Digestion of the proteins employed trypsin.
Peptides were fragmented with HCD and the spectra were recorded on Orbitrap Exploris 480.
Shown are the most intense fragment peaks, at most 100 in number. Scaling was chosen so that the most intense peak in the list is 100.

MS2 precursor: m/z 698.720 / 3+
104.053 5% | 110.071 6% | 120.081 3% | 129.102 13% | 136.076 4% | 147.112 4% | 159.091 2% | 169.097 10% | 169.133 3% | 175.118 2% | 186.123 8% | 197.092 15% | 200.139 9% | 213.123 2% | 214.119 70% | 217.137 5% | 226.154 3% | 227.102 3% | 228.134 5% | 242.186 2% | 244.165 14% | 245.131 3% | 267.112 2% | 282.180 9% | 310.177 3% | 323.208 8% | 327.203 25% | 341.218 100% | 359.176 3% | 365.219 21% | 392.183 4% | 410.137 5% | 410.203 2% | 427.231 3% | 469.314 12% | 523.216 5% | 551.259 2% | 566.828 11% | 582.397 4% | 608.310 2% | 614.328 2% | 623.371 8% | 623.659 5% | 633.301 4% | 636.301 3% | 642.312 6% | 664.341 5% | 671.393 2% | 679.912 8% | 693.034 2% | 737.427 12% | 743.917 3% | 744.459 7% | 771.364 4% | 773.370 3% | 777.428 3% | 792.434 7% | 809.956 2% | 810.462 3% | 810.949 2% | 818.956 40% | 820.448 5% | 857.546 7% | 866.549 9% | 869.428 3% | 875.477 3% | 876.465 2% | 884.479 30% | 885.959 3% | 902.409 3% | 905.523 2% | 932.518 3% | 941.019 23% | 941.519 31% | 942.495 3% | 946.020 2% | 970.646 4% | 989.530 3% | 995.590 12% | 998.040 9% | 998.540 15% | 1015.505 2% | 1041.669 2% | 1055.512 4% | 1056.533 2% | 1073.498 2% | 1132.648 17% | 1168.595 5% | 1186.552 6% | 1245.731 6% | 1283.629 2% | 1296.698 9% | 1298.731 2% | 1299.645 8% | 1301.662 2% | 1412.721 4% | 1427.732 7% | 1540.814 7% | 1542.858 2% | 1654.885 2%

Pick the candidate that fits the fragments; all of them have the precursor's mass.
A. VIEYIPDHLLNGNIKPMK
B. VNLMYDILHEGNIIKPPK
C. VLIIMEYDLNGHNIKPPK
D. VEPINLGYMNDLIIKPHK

Candidate B. Count of matched b and y ions: 2 for A, 19 for B, 6 for C and 2 for D.

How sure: 99%
Assignments: 104.053 is Imm-M, 110.071 is Imm-H, 129.102 is y1-18, 136.076 is Imm-Y, 147.112 is y1, 186.123 is a2, 197.092 is b2-17, 200.139 is int. NL-28, 214.119 is b2, 217.137 is int. LM-28, 226.154 is y2-18, 228.134 is int. NL, 242.186 is int. IK, 244.165 is y2, 245.131 is int. LM, 310.177 is b3-17, 323.208 is y3-18, 327.203 is b3, 341.218 is y3, 359.176 is int. NLM, 392.183 is int. YDI, 410.137 is int. MYD, 469.314 is y4, 566.828 is y10^2, 582.397 is y5, 623.371 is y11^2, 671.393 is y12-17^2, 679.912 is y12^2, 737.427 is y13^2, 809.956 is y14-18^2, 810.462 is y14-18^2 M+1, 818.956 is y14^2, 866.549 is y8, 875.477 is y15-18^2, 884.479 is y15^2, 941.019 is y16^2, 941.519 is y16^2 M+1, 989.530 is y17-17^2, 995.590 is y9, 998.040 is y17^2, 998.540 is y17^2 M+1, 1132.648 is y10, 1245.731 is y11